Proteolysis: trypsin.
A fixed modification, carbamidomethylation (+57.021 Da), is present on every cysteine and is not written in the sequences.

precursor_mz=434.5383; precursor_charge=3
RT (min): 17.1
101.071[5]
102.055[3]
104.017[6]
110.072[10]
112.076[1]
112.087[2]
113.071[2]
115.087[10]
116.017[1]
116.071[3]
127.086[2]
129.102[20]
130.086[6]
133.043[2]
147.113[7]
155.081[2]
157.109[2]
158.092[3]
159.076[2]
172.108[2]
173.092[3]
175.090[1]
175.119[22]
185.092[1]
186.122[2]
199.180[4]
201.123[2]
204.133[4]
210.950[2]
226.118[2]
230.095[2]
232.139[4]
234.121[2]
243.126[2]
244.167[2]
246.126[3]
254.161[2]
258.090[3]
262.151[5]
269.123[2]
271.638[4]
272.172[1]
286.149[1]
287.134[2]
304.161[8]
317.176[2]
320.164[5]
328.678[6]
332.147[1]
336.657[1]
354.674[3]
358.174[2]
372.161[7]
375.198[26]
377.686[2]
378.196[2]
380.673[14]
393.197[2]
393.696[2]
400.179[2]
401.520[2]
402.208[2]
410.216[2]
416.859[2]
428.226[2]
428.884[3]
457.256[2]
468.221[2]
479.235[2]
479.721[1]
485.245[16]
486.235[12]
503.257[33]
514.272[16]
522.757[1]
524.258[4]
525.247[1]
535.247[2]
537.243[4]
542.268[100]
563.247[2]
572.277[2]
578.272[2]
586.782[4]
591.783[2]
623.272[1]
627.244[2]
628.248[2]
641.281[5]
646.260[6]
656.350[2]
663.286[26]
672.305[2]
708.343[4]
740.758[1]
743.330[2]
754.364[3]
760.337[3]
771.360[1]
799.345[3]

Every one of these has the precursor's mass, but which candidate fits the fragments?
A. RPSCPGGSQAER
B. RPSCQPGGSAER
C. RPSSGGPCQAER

Candidate C: RPSSGGPCQAER.

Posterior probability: 0.99
Peaks accounted for:
101.071 → imm(Q)
102.055 → imm(E)
112.087 → imm(R-NH3)
127.086 → internal GP-CO
133.043 → imm(C(cam))
155.081 → internal GP
157.109 → y1-H2O
158.092 → y1-NH3
175.119 → y1
185.092 → internal PS
230.095 → internal PC-CO
234.121 → b5-H2O^2
243.126 → b5^2
254.161 → b2
258.090 → internal PC
271.638 → b6^2
286.149 → y2-H2O
287.134 → y2-NH3
304.161 → y2
320.164 → b7^2
332.147 → y5^2
358.174 → y3-NH3
372.161 → y6-NH3^2
375.198 → y3
380.673 → y6^2
400.179 → b8^2
410.216 → b4-H2O
428.226 → b4
468.221 → b5-NH3
485.245 → b5
486.235 → y4-NH3
503.257 → y4
514.272 → a6
524.258 → b6-H2O
542.268 → b6
646.260 → y5-NH3
663.286 → y5
760.337 → y6
771.360 → a8
799.345 → b8